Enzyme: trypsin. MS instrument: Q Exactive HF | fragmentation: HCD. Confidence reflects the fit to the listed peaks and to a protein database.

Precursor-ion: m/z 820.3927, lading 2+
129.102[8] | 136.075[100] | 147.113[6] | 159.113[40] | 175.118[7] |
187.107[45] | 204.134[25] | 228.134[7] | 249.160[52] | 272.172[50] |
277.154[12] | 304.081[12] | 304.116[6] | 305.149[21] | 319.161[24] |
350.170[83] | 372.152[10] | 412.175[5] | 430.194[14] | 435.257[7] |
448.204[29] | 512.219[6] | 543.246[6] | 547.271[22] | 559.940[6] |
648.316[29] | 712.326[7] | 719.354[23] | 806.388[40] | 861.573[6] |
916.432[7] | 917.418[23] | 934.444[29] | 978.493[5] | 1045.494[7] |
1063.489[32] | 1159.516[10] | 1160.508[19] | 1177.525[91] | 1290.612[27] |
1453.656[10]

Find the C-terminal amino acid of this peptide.
Lysine, written K.

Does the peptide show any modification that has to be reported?
Modifications to report: none.

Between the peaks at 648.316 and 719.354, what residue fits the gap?
Gap 71.038: alanine (A), residue mass 71.037.

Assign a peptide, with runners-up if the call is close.
#1 SVYINEQSATVEDGK (99%)

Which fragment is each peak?
147.113 [y1] | 204.134 [y2] | 319.161 [y3] | 448.204 [y4] | 547.271 [y5] | 648.316 [y6] | 719.354 [y7] | 806.388 [y8] | 934.444 [y9] | 1063.489 [y10] | 1177.525 [y11] | 1290.612 [y12] | 187.107 [b2] | 350.170 [b3] | 129.102 [y1-H2O] | 430.194 [y4-H2O] | 916.432 [y9-H2O] | 917.418 [y9-NH3] | 1159.516 [y11-H2O] | 1160.508 [y11-NH3] | 159.113 [a2] | 228.134 [internal IN] | 249.160 [internal YI-CO] | 277.154 [internal YI] | 372.152 [internal NEQ] | 136.075 [immonium Y]

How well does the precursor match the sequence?
The calculated m/z comes out at 820.3941, for an error of -1.7 ppm.

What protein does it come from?
Dodecin domain-containing protein (SAMN05192540_1786, A0A1H4N053, Maribacter dokdonensis), residues 37 to 51; number of other genes with the same peptide: 2.